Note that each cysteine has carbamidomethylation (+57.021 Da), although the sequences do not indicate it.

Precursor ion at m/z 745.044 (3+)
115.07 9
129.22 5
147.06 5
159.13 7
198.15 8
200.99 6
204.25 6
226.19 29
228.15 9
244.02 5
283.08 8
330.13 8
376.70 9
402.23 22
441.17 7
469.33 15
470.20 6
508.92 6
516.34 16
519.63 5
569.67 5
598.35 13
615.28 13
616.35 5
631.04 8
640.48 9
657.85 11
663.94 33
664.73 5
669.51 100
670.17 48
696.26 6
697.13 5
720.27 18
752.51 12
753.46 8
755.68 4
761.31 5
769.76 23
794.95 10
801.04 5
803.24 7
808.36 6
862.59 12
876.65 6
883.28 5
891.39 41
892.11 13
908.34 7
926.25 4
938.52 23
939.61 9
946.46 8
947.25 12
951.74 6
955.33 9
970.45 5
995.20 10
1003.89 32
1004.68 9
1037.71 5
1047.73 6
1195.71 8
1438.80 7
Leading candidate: (carb)-ALPQGWVNEGTVWHVNPTGK (highly likely, 85%)
Modified residues: carbamylation on the N-terminus
Formula: C101H149N29O29
Bonds covered: 15 of 19
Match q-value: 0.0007
Protein match: S-adenosylmethionine synthase (metK, A9W731)
Location: 216-235
Measured neutral mass: 2232.110 Da
Order not shown by the fragments: Q4-G5, N8-E9, G10-T11, P17-T18
Ions assigned:
115.07 9 b1
129.22 5 ?
147.06 5 y1
159.13 7 imm. W
198.15 8 ?
200.99 6 ?
204.25 6 y2
226.19 29 ?
228.15 9 b2
244.02 5 ?
283.08 8 ?
330.13 8 ?
376.70 9 y7++
402.23 22 y4
441.17 7 ?
469.33 15 ?
470.20 6 ?
508.92 6 ?
516.34 16 y5
519.63 5 ?
569.67 5 ?
598.35 13 y11++ or y6-NH3
615.28 13 y6
616.35 5 y6 isotope
631.04 8 ?
640.48 9 ?
657.85 11 ?
663.94 33 ?
664.73 5 ?
669.51 100 y18+++
670.17 48 ?
696.26 6 b6
697.13 5 ?
720.27 18 y13++
752.51 12 y7
753.46 8 ?
755.68 4 ?
761.31 5 ?
769.76 23 y14++
794.95 10 ?
801.04 5 b14-H2O++
803.24 7 ?
808.36 6 ?
862.59 12 y15++
876.65 6 ?
883.28 5 ?
891.39 41 y16++ or b8-H2O
892.11 13 ?
908.34 7 ?
926.25 4 ?
938.52 23 y8
939.61 9 y8 isotope
946.46 8 ?
947.25 12 ?
951.74 6 ?
955.33 9 y17++
970.45 5 ?
995.20 10 ?
1003.89 32 y18++
1004.68 9 ?
1037.71 5 y9
1047.73 6 ?
1195.71 8 y11
1438.80 7 y13

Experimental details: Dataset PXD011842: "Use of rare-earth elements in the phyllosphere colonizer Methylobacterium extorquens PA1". Organism: Methylorubrum extorquens PA1. The digestion used trypsin. MS/MS on Orbitrap Fusion, fragmentation by HCD. Fragment m/z values are accurate only to about 0.5.